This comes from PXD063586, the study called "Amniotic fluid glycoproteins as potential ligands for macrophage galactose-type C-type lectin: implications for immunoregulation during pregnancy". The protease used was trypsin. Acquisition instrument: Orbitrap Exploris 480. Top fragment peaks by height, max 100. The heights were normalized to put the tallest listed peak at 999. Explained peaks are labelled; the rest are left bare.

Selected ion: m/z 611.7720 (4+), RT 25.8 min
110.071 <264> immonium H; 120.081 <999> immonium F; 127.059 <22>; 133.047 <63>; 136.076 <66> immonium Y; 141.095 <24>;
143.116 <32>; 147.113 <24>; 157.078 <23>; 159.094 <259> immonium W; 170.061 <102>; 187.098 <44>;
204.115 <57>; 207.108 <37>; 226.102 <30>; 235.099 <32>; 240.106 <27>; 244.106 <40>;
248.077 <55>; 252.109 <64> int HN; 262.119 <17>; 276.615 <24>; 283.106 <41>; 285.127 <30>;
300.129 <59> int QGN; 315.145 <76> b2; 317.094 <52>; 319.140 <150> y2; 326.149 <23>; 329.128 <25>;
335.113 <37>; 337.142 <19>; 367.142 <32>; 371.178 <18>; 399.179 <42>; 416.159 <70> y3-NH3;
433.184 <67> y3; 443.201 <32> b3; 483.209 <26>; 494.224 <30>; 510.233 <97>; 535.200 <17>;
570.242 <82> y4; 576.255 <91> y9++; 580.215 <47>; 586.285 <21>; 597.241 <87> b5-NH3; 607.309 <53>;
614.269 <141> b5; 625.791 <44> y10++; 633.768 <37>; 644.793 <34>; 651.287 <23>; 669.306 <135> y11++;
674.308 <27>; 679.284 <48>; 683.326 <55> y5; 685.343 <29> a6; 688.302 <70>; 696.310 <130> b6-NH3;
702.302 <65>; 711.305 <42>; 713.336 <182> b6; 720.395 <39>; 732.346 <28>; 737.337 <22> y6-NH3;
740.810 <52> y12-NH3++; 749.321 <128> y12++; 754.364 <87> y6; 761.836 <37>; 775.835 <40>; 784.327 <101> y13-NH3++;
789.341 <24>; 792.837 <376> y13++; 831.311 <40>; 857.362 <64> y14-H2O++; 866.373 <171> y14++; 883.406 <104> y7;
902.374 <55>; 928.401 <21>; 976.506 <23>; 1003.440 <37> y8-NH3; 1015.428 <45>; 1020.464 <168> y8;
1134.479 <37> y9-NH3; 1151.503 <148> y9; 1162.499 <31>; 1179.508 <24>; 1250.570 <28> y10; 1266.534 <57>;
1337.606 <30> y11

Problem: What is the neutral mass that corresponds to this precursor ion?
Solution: A neutral mass of 2443.059 Da follows from (m/z − 1.00728) × 4.

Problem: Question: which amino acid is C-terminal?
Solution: That is tyrosine (Y).

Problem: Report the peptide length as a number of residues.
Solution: The peptide is 20 residues long.

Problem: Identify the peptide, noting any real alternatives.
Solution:
* WQQGNVFSC(+57.02)SVMHEALHNHY (prob. 99%)

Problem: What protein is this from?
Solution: Immunoglobulin gamma-1 heavy chain (P0DOX5), residues 419 to 438; the same sequence is also encoded elsewhere (other genes: 2).

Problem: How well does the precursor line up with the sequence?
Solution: Using the theoretical m/z of 611.7719, one obtains an error of +0.1 ppm.

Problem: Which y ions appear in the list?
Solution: y2, y3, y4, y5, y6, y7, y8, y9, y10, y11, y12, y13 and y14.